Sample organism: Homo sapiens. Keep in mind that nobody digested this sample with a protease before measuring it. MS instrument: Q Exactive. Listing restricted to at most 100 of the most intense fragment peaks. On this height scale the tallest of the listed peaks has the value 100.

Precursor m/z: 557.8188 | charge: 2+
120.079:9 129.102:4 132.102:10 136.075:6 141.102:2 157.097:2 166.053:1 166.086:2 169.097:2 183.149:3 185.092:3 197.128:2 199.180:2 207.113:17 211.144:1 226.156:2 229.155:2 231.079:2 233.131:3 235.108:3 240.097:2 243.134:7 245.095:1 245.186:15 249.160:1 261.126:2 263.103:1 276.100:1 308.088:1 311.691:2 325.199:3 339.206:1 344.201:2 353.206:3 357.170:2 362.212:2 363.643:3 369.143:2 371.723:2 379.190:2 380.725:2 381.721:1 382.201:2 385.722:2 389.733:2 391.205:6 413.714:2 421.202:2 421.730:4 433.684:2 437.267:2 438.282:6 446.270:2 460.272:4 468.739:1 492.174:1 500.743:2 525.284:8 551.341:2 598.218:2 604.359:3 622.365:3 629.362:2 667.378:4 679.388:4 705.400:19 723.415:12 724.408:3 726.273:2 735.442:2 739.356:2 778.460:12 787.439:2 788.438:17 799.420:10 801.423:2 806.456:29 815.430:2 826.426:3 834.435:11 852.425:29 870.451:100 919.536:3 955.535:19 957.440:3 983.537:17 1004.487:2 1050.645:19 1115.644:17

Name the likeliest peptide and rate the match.
1. APRLPSTM[+15.9949]LL	firm, 99%

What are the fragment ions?
132.102 = y1; 245.186 = y2; 169.097 = b2; 325.199 = b3; 438.282 = b4; 622.365 = b6; 311.691 = b6^2+; 723.415 = b7; 362.212 = b7^2+; 870.451 = b8; 983.537 = b9; 604.359 = b6-18; 705.400 = b7-18; 353.206 = b7-18^2+; 806.456 = b8-64; 919.536 = b9-64; 141.102 = a2; 955.535 = a9; 157.097 = internal PS-28; 183.149 = internal LP-28; 185.092 = internal PS; 211.144 = internal LP; 233.131 = internal M[+15.9949]L-28; 261.126 = internal M[+15.9949]L